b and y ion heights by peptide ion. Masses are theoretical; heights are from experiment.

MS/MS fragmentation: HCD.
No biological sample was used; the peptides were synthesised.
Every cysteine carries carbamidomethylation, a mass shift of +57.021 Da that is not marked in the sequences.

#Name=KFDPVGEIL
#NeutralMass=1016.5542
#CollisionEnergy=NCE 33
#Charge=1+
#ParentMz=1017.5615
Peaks
132.102 200 (y1); 245.186 1600 (y2)
276.171 800 (b2); 391.198 9999 (b3)
488.250 1000 (b4); 530.318 400 (y5)
587.319 5000 (b5); 627.371 9501 (y6)
644.340 1500 (b6); 742.398 1000 (y7)
773.383 8900 (b7); 886.467 5800 (b8)

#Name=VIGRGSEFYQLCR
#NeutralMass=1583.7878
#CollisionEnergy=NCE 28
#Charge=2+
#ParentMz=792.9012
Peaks
175.119 9999 (y1); 213.160 2900 (b2)
335.150 1400 (y2); 426.282 6401 (b4)
448.234 1899 (y3); 576.292 2400 (y4)
686.825 1700 (y11(2+)); 699.378 6699 (b7)
705.845 1600 (b12(2+)); 739.356 2400 (y5)
846.447 3000 (b8); 886.424 6801 (y6)
1009.510 2500 (b9); 1137.569 3601 (b10)
1159.520 9701 (y9); 1250.653 4399 (b11)
1410.683 3100 (b12)

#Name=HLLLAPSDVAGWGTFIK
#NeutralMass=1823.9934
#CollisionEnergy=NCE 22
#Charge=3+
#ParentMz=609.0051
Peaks
147.113 1200 (y1); 251.150 300 (b2)
260.197 400 (y2); 323.208 300 (b6(2+))
364.234 200 (b3); 366.724 200 (b7(2+))
376.211 800 (y6(2+)); 404.721 400 (y7(2+))
407.265 500 (y3); 424.237 3401 (b8(2+))
440.240 1300 (y8(2+)); 473.771 6401 (b9(2+))
477.318 800 (b4); 489.774 600 (y9(2+))
508.313 700 (y4); 509.290 3501 (b10(2+))
537.801 900 (b11(2+)); 548.355 6201 (b5)
565.334 3601 (y5); 630.840 600 (b12(2+))
639.330 1300 (y12(2+)); 659.351 300 (b13(2+))
709.875 200 (b14(2+)); 732.440 400 (b7)
751.414 2700 (y6); 783.409 200 (b15(2+))
808.435 9999 (y7); 839.951 300 (b16(2+))
847.467 7797 (b8); 879.472 6000 (y8)
946.536 1500 (b9); 978.541 300 (y9)
1017.573 300 (b10); 1074.594 1100 (b11)
1093.568 200 (y10); 1180.600 200 (y11)

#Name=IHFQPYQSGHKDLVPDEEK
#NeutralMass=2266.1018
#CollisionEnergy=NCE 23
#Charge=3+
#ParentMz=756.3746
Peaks
147.113 200 (y1); 251.150 4299 (b2)
276.155 500 (y2); 398.219 1300 (b3)
405.198 300 (y3); 526.277 1000 (b4)
598.286 200 (b10(2+)); 617.278 1400 (y5)
662.333 500 (b11(2+)); 677.336 200 (y12(2+))
716.346 200 (y6); 719.847 500 (b12(2+))
776.389 400 (b13(2+)); 825.923 1000 (b14(2+))
829.430 200 (y7); 871.423 4199 (y15(2+))
931.963 400 (b16(2+)); 935.453 1200 (y16(2+))
944.457 500 (y8); 996.484 900 (b17(2+))
1008.987 9999 (y17(2+)); 1061.005 400 (b18(2+))
1072.552 200 (y9); 1195.564 200 (b10)